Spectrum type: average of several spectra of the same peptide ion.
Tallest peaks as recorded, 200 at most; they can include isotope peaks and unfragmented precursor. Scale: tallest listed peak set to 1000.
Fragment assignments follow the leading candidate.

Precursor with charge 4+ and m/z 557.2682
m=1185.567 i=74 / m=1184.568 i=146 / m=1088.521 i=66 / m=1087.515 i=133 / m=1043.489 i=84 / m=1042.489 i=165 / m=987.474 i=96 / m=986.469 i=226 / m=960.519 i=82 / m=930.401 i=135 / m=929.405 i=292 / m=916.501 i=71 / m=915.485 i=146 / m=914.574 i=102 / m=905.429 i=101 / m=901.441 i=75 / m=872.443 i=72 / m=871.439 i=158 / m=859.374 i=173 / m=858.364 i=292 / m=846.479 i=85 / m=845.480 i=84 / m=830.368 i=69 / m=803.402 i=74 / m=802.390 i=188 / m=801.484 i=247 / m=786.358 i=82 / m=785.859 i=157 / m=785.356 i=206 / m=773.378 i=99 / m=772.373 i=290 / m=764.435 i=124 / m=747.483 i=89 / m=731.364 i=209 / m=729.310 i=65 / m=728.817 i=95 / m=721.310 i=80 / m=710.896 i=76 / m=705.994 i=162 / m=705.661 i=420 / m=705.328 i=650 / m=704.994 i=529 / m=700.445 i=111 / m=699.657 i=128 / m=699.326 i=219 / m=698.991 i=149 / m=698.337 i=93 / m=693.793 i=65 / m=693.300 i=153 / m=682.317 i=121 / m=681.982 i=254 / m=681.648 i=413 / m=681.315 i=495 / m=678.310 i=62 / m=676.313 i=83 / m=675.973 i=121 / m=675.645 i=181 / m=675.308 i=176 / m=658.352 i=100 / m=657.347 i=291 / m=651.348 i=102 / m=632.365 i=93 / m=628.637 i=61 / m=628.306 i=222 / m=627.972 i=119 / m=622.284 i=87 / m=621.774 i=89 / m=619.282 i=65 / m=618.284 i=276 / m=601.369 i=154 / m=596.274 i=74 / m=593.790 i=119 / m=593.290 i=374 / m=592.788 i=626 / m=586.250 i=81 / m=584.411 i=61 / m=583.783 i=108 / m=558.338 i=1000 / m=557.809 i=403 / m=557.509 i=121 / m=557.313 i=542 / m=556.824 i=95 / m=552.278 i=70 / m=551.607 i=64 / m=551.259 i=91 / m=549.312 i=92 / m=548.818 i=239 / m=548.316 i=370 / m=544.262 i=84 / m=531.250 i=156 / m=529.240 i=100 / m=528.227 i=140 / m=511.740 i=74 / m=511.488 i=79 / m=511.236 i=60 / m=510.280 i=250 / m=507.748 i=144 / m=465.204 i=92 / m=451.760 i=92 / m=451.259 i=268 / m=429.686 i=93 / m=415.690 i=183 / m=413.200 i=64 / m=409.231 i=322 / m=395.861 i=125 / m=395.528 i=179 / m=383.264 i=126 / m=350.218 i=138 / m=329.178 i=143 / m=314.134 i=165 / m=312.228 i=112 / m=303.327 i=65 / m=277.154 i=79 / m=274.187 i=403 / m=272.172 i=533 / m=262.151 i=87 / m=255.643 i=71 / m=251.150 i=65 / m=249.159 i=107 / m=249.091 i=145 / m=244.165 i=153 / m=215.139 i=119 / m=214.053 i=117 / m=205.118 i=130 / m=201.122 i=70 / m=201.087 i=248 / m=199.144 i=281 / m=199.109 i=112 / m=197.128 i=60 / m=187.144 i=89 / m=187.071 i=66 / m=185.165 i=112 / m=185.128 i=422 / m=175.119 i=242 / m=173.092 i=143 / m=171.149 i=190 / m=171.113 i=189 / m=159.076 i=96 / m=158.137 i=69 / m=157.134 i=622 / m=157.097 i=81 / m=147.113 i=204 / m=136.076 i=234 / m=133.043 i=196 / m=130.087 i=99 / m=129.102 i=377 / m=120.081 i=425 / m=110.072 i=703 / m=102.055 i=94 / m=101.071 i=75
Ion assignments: {"175.119": "y1", "272.172": "y2", "409.231": "y3", "205.118": "y3^2", "510.280": "y4", "255.643": "y4^2", "657.347": "y5", "329.178": "y5^2", "772.373": "y6", "871.439": "y7", "986.469": "y8", "1087.515": "y9", "544.262": "y9^2", "1184.568": "y10", "592.788": "y10^2", "395.528": "y10^3", "627.972": "y16^3", "681.315": "y17^3", "511.236": "y17^4", "704.994": "y18^3", "185.128": "b2", "905.429": "b8", "1042.489": "b9", "678.310": "b12^2", "785.356": "b14^2", "583.783": "y10-18^2", "157.134": "a2", "171.113": "int(PT-28)", "199.109": "int(PT)", "314.134": "int(PTD)", "413.200": "int(PTDV)", "528.227": "int(PTDVD)", "596.274": "int(PYHPT)", "675.308": "int(PTDVDF)", "110.072": "imm H", "120.081": "imm F", "133.043": "imm C(cam)", "136.076": "imm Y", "158.137": "a2 M+1", "395.861": "y10^3 M+1", "511.488": "y17^4 M+1", "511.740": "y17^4 M+2", "593.290": "y10^2 M+1", "593.790": "y10^2 M+2", "628.306": "y16^3 M+1", "628.637": "y16^3 M+2", "658.352": "y5 M+1", "676.313": "int(PTDVDF) M+1", "681.648": "y17^3 M+1", "681.982": "y17^3 M+2", "682.317": "y17^3 M+3", "705.328": "y18^3 M+1", "705.661": "y18^3 M+2", "705.994": "y18^3 M+3", "773.378": "y6 M+1", "785.859": "b14^2 M+1", "786.358": "b14^2 M+2", "872.443": "y7 M+1", "987.474": "y8 M+1", "1043.489": "b9 M+1", "1088.521": "y9 M+1", "1185.567": "y10 M+1"}
Proposed peptide: IAC(+57.02)GSRPYHPTDVDFTHPR, 0.99
Chemical formula: C97H144N30O29S | Share of listed intensity explained: 50% | Protein's organism: Escherichia coli | Residues whose order the peaks leave open: G4-Y8

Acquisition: The sample under study is from Escherichia coli. Fragmentation by HCD.